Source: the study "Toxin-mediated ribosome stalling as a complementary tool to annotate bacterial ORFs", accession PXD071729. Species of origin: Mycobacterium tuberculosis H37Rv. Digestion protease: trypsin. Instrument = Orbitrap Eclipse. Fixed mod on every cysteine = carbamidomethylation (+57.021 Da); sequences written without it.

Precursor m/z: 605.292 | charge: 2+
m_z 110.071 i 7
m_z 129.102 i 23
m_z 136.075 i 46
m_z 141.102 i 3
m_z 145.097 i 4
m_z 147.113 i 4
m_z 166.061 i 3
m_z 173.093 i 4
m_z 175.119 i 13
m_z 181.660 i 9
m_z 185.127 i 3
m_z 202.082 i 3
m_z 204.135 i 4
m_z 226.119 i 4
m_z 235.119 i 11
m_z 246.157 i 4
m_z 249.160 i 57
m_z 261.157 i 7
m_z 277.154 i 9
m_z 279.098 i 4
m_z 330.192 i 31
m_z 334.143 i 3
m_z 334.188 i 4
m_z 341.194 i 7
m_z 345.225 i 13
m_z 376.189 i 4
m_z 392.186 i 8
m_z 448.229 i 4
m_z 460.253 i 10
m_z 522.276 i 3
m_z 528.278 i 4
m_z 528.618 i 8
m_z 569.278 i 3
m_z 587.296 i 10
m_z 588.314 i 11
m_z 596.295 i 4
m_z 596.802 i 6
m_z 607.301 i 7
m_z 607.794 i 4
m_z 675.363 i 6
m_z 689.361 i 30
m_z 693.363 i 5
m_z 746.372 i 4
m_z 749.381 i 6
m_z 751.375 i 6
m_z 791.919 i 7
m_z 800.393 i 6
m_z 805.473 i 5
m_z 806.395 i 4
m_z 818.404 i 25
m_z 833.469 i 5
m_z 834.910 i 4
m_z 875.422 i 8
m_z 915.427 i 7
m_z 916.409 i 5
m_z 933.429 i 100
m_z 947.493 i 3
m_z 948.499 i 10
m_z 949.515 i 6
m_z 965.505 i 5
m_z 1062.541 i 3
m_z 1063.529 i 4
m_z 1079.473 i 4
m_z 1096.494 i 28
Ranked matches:
  LYDETQDVAR | high
Mods: none
Molecular formula: C51H80N14O20
Monoisotopic mass: 1208.5673 Da
Share of listed intensity explained: 59%
Backbone bonds with an ion: 9 of 9
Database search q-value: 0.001
Protein match: Conserved protein (Rv1732c, P71990)
Neutral mass: 1208.569 Da
Order not shown by the fragments: none
Fragment assignments: 933.429 y8; 249.160 a2; 136.075 immonium Y; 689.361 y6; 1096.494 y9; 818.404 y7; 175.119 y1; 345.225 y3; 588.314 y5; 460.253 y4; 277.154 b2; 392.186 b3; 915.427 y8-H2O; 800.393 y7-H2O; 596.802 precursor-H2O^2 isotope; 916.409 y8-NH3; 246.157 y2; 596.295 precursor-H2O^2; 279.098 int. YD; 1079.473 y9-NH3